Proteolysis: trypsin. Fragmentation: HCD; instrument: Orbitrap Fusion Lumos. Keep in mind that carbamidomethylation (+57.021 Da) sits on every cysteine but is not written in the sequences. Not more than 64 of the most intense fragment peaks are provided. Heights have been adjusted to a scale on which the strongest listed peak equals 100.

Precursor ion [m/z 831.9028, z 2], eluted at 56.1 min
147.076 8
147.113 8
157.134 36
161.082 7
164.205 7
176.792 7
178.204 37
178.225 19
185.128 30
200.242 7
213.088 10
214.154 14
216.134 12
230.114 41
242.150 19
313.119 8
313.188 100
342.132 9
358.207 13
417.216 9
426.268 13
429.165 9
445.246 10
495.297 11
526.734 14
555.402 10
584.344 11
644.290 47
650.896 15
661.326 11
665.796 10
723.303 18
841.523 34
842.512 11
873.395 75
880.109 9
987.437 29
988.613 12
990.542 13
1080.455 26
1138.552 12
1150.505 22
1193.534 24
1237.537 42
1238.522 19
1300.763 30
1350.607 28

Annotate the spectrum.
157.134	a2
185.128	b2
213.088	y2-NH3
214.154	int IQ-CO
216.134	int SK
230.114	y2
242.150	int IQ
313.188	b3
342.132	int PDE
358.207	y3
426.268	b4
429.165	int PDES
445.246	y4
495.297	b5-H2O
644.290	y6-NH3
661.326	y6
873.395	y8
987.437	y9
1150.505	y10
1237.537	y11
1350.607	y12

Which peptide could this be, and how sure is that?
{"AIQLSYNPDESSKPN": "99%"}